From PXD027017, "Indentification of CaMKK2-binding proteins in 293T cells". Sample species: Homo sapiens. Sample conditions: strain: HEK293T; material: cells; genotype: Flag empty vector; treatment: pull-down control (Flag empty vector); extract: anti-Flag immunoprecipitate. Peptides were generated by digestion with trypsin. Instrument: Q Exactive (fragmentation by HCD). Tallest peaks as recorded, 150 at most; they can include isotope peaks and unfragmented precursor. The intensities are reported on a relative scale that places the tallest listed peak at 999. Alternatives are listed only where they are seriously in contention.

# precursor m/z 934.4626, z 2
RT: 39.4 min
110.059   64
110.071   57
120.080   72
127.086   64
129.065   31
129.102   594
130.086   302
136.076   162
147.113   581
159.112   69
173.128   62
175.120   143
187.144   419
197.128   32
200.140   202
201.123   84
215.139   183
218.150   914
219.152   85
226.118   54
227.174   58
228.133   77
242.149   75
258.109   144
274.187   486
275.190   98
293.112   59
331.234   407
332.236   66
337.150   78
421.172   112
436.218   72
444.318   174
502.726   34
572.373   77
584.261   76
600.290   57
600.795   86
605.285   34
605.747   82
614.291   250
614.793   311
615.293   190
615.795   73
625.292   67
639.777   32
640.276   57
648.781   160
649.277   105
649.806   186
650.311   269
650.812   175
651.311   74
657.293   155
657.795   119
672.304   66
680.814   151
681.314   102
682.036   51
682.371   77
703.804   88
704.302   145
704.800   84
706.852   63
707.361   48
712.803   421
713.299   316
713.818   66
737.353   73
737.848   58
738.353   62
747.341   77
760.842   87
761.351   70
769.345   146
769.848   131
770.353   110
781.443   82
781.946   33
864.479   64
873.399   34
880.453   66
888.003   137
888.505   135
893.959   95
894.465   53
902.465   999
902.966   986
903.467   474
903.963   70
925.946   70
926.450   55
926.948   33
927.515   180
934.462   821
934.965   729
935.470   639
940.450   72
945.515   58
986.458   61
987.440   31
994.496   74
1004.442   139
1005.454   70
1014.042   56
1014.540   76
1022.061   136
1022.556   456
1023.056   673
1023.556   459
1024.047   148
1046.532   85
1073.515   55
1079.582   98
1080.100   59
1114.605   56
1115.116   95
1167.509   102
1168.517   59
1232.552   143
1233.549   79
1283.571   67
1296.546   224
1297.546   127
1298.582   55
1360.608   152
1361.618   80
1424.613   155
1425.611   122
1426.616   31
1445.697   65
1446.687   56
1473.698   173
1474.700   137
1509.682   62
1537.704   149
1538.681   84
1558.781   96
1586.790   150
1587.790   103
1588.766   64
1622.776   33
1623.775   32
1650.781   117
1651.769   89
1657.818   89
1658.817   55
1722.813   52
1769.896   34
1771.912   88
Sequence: TLNDM(+15.99)RQEYEQLIAK (confident, 99%)
Elemental formula: C79H130N22O28S
Calculated mass: 1866.9146 Da
Intensity explained: 61%
Bond coverage: 9 of 14
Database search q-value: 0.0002
From protein: Keratin, type I cytoskeletal 9 (KRT9, P35527)
Protein positions: 322-336
Protein's organism: Homo sapiens
Measured neutral mass: 1866.911 Da
Peaks accounted for: 147.113 y1 +K, 218.150 y2 +A, 331.234 y3 +I, 444.318 y4 +L, 572.373 y5 +Q, 864.479 y7 +YE, 215.139 b2 +TL, 747.341 b6, 1004.442 b8 +QE, 502.726 b8²⁺, 1167.509 b9 +Y, 584.261 b9²⁺, 1296.546 b10 +E, 648.781 b10²⁺, 1424.613 b11 +Q, 712.803 b11²⁺, 1537.704 b12 +L, 769.345 b12²⁺, 1650.781 b13 +I, 129.102 y1-H2O, 130.086 y1-NH3, 200.140 y2-H2O, 201.123 y2-NH3, 197.128 b2-H2O, 940.450 b8-CH4SO, 1232.552 b10-CH4SO, 639.777 b10-H2O²⁺, 640.276 b10-NH3²⁺, 1360.608 b11-CH4SO, 703.804 b11-H2O²⁺, 704.302 b11-NH3²⁺, 1473.698 b12-CH4SO, 760.842 b12-NH3²⁺, 1586.790 b13-CH4SO, 1657.818 b14-CH4SO, 187.144 a2, 1622.776 a13, 902.465 parent-CH4SO²⁺, 925.946 parent-NH3²⁺, 934.462 parent²⁺, 421.172 internal-QEY, 136.076 imm. Y, 219.152 y2 M+1, 332.236 y3 M+1, 649.277 b10²⁺ M+1, 704.800 b11-NH3²⁺ M+1, 713.299 b11²⁺ M+1, 769.848 b12²⁺ M+1, 770.353 b12²⁺ M+2, 902.966 parent-CH4SO²⁺ M+1, 903.467 parent-CH4SO²⁺ M+2, 903.963 parent-CH4SO²⁺ M+3, 926.450 parent-NH3²⁺ M+1, 926.948 parent-NH3²⁺ M+2, 934.965 parent²⁺ M+1, 935.470 parent²⁺ M+2, 1005.454 b8 M+1, 1168.517 b9 M+1, 1233.549 b10-CH4SO M+1, 1297.546 b10 M+1, 1361.618 b11-CH4SO M+1, 1425.611 b11 M+1, 1426.616 b11 M+2, 1474.700 b12-CH4SO M+1, 1587.790 b13-CH4SO M+1, 1623.775 a13 M+1, 1658.817 b14-CH4SO M+1